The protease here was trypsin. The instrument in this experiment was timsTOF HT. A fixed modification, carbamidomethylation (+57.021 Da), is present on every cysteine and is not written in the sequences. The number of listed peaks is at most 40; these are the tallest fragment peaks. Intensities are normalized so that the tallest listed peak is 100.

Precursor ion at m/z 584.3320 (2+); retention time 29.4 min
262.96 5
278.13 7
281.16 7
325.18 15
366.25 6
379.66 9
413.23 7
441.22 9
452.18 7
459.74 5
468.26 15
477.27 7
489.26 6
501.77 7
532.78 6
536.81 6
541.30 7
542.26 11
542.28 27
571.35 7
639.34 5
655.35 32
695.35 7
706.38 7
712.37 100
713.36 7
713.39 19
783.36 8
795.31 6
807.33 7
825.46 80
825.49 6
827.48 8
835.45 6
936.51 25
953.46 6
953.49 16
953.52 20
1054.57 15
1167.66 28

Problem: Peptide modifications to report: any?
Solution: Negative.

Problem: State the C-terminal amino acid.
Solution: Arginine [R].

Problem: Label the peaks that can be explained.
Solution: y3 +EHR (441.22); y4 +T (542.26); y5 +L (655.35); y6 +G (712.37); y7 +L (825.46); y7++ (413.23); y8 +Q (953.52); y8++ (477.27); y9 +T (1054.57); y6-NH3 (695.35); y8-NH3 (936.51); y8-H2O++ (468.26); b3-H2O (325.18)

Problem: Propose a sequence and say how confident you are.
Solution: LTQLGLTEHR
Probability: 99%

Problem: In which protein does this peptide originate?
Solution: Uncharacterized protein (D1631_12845, A0A3M7TKM3), residues 93 to 102; the same sequence is also encoded elsewhere (other genes: 1).

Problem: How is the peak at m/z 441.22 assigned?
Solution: The peak at m/z 441.22 belongs to y3, i.e. the last 3 residues (EHR), charge 1+.

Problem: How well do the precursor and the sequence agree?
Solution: theoretical_mz=584.3277; error=+7.4 ppm.

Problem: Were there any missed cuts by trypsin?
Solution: No, none.